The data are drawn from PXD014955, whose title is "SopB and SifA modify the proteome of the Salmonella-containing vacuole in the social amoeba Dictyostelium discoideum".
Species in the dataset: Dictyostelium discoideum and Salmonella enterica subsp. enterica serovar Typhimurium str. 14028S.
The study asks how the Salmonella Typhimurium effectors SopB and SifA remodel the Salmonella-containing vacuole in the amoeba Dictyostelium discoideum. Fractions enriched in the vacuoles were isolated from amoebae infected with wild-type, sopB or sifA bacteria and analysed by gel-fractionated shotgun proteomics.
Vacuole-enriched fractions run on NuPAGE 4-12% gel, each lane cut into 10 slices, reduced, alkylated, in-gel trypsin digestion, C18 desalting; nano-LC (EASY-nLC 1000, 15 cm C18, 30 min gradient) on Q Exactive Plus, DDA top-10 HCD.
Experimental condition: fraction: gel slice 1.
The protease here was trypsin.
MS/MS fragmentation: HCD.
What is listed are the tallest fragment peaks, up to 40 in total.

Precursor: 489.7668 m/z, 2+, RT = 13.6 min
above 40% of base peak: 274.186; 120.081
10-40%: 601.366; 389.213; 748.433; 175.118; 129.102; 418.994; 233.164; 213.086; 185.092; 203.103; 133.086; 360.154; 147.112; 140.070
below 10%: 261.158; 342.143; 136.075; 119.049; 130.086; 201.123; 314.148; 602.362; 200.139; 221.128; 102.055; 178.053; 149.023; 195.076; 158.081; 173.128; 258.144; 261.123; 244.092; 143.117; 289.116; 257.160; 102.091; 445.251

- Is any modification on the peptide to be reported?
  None to report.

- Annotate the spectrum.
    175.12 y1
  274.19 y2
  389.21 y3
  601.37 y5
  748.43 y6
  257.16 y2-NH3
  213.09 b2-H2O
  360.15 b3-H2O
  102.06 a1
  203.10 a2
  233.16 int(FL-CO)
  261.16 int(FL)
  120.08 Imm-F

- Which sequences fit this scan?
  ETFLVDVR [0.98]

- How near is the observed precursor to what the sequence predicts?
  The theoretical m/z is 489.7664, which gives an error of +0.9 ppm.

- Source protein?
  Eukaryotic translation initiation factor 3 subunit A (eif3A, Q86B20, Dictyostelium discoideum), residues 359 to 366.

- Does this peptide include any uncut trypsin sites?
  None present.

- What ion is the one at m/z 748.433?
  m/z 748.433 is due to y6, that is, the last 6 residues (FLVDVR), charge 1+.